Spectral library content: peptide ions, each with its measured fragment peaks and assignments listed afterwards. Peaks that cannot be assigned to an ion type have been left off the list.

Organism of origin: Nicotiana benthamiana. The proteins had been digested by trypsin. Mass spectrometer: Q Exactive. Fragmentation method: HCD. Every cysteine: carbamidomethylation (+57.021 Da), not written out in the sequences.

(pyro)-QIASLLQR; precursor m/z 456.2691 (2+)
```
175.118		1000 y1
197.128		605 a2
201.123		296 int(SL)
303.176		536 y2
365.181		458 b4-H2O
416.262		960 y3
529.348		482 y4
616.378		556 y5
687.410		750 y6
```
Match probability: 99%

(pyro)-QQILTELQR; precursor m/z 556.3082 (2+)
```
175.119		244 y1
199.180		87 int(IL-CO)
212.104		99 a2
227.175		64 int(IL)
240.096		374 b2
303.177		82 y2
325.187		281 a3
353.182		406 b3
416.262		278 y3
545.304		375 y4
549.301		63 b5-H2O
646.351		1000 y5
759.433		557 y6
872.520		105 y7
```
Match probability: 99%